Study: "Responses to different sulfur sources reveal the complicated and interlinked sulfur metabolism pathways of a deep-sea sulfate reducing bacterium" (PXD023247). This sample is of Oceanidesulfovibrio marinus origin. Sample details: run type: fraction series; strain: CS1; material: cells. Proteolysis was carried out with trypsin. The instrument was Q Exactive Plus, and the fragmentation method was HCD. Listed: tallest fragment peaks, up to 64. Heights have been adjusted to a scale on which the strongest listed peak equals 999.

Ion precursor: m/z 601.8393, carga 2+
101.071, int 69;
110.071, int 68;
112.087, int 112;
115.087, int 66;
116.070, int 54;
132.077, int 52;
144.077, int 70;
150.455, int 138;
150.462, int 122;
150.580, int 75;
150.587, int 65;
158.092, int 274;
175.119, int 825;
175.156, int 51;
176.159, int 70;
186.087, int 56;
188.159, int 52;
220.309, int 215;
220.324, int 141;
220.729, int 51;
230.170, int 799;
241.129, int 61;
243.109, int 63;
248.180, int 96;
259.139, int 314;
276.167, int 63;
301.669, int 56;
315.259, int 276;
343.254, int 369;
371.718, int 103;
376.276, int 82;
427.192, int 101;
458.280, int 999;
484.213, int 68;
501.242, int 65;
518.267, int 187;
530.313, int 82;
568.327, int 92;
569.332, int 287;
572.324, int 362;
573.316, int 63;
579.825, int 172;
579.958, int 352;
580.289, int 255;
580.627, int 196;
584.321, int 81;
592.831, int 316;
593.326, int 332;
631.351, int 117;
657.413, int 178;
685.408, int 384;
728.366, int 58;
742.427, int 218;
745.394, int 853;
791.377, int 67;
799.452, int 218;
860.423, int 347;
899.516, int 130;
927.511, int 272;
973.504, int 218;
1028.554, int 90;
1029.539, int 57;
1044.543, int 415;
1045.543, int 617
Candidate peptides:
  (+229.16)-LDNIGGQTR, 99%
Elemental formula: C47[13C]4H88N15[15N]O17
Precursor mass error: +1.9 ppm
Matched intensity: 63%
Bonds covered: 8 of 8
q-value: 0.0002
Marked peaks:
  101.071 imm. Q
  112.087 imm. R-NH3
  158.092 y_1-NH3
  175.119 y_1
  186.087 int. GQ
  230.170 tag ion
  243.109 int. GGQ
  259.139 y_2-NH3
  276.167 y_2
  315.259 a_1
  343.254 b_1
  458.280 b_2
  501.242 y_5-NH3
  518.267 y_5
  572.324 b_3
  592.831 precursor-H2O(2+)
  593.326 precursor-NH3(2+)
  631.351 y_6
  657.413 a_4
  685.408 b_4
  728.366 y_7-NH3
  742.427 b_5
  745.394 y_7
  799.452 b_6
  860.423 y_8
  899.516 a_7
  927.511 b_7
  1028.554 b_8